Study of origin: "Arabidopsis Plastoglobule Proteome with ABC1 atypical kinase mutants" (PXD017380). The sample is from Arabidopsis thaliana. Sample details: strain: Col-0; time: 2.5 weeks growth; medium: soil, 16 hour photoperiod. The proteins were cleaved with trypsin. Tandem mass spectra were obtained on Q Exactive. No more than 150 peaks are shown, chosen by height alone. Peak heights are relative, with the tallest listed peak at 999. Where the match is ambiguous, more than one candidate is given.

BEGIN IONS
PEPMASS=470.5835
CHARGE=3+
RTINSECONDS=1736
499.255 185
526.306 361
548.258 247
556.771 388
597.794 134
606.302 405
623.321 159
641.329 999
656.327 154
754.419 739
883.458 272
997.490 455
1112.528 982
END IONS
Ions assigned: 526.306: y4, 641.329: y5 +D, 754.419: y6 +L, 883.458: y7 +E, 997.490: y8 +N, 499.255: y8^2, 1112.528: y9 +D, 556.771: y9^2, 606.302: y10^2 +V, 656.327: b6, 623.321: y5-H2O, 548.258: y9-NH3^2, 597.794: y10-NH3^2
Proposed peptide: VVVDNELDLEHK [99%]
PTMs: none; Molecular formula: C61H100N16O22; Calculated mass: 1408.7198 Da; Matched intensity: 100%; Precursor neutral mass: 1408.729 Da; Residues the ladder does not order: L9-K12